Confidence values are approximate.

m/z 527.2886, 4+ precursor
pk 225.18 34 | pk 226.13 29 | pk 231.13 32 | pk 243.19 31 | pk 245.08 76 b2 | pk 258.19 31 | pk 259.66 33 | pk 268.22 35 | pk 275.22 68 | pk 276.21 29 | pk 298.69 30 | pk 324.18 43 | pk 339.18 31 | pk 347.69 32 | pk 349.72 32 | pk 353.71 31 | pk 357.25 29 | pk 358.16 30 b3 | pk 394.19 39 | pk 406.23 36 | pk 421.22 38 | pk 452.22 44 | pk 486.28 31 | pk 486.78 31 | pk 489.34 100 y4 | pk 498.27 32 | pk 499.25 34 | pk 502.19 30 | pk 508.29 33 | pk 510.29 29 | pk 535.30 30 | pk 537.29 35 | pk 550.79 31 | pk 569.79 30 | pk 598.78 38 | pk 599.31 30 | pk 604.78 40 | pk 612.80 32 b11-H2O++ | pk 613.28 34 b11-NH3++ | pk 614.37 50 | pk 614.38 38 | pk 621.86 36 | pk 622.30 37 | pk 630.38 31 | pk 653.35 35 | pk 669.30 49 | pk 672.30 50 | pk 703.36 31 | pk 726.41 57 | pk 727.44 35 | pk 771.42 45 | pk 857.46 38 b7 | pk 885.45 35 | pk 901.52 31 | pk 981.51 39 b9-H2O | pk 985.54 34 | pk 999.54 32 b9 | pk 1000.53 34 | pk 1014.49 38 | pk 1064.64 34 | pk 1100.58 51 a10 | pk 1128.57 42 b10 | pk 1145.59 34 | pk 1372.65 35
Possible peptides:
- DEINKRTAAENEFVTLKK (90%)
PTMs: none | Molecular formula: C91H152N26O31 | Monoisotopic mass: 2105.1117 Da | Precursor mass error: +6.5 ppm | Backbone bonds with an ion: 6 of 17 | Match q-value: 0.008

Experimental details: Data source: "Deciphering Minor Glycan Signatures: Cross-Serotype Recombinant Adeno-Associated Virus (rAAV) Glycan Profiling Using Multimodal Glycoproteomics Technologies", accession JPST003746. Conditions of this sample: organism: adeno-associated virus (recombinant vector); strain: AAV serotype 5; material: purified recombinant AAV vector preparation. The protease here was Asp-N. Acquisition instrument: timsTOF fleX MALDI-2.